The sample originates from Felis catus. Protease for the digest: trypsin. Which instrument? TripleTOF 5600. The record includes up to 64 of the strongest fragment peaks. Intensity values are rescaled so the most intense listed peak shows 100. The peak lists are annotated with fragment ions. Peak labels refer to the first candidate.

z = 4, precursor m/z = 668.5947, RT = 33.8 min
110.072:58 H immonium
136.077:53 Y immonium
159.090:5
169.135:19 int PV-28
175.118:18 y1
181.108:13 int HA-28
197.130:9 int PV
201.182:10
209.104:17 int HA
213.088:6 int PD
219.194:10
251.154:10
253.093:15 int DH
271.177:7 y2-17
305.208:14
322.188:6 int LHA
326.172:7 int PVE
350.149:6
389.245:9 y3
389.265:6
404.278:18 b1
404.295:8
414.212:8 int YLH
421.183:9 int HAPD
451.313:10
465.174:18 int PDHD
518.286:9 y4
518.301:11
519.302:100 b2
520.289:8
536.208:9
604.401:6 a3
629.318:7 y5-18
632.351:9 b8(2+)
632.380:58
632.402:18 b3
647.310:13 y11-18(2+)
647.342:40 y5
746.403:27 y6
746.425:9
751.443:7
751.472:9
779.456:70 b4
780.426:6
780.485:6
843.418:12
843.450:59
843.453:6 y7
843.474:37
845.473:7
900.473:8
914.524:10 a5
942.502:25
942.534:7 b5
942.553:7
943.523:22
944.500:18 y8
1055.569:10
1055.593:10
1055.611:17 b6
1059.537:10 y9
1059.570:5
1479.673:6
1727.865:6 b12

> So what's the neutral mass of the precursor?
By the relation M = (m/z − 1.00728) × 4, M is 2670.350 Da.

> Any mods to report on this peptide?
Modified: yes (an iTRAQ 8-plex tag on the N-terminus).

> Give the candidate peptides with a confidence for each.
[iTRAQ8plex]-VDLFYLHAPDHDTPVEETLR (99%)

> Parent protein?
NADP-dependent oxidoreductase domain-containing protein (A0ABI7ZPU9), residues 109 to 128.

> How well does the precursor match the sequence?
The calculated value is m/z 668.5972, and the resulting error is -3.7 ppm.